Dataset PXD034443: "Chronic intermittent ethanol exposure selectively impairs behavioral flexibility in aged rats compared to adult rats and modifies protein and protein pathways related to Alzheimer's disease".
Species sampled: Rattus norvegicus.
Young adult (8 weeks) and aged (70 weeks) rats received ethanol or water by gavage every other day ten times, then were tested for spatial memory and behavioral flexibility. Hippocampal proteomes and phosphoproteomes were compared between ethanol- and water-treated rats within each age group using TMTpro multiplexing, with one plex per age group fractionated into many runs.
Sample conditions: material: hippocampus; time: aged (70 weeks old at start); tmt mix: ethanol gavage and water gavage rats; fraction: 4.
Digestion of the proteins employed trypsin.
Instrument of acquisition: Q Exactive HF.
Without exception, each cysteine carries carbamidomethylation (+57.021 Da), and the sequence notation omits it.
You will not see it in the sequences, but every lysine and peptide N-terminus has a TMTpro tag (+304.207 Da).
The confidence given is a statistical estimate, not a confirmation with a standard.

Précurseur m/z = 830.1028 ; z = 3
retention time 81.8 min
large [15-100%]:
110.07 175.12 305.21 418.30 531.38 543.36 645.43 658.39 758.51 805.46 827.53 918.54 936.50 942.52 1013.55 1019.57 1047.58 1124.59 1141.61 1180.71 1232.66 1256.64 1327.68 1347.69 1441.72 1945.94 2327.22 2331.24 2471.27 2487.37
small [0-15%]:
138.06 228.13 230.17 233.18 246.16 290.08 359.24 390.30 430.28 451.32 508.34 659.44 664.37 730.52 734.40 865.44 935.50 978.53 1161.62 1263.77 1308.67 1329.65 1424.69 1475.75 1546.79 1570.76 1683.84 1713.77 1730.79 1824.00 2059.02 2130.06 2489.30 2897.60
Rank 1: IINLCENADQAHFDLALAR (99%)
PTMs: only the fixed ones; Formula: C102[13C]7H175N29[15N]2O33S; Bond coverage: 18 of 18; Organism: Rattus norvegicus; Neutral mass: 2487.287 Da
Assignments: 110.07 imm. H, 175.12 y1, 228.13 int(IN), 246.16 y2, 290.08 int(CE), 305.21 whole tag, 359.24 y3, 390.30 a1, 418.30 b1, 430.28 y4, 531.38 b2, 543.36 y5, 645.43 b3, 658.39 y6, 730.52 a4, 758.51 b4, 805.46 y7, 918.54 b5, 942.52 y8, 1013.55 y9, 1047.58 b6, 1124.59 y10-NH3, 1141.61 y10, 1161.62 b7, 1232.66 b8, 1256.64 y11, 1327.68 y12, 1347.69 b9, 1424.69 y13-NH3, 1441.72 y13, 1475.75 b10, 1546.79 b11, 1570.76 y14, 1683.84 b12, 1713.77 y15-NH3, 1730.79 y15, 1945.94 b14, 2059.02 b15, 2130.06 b16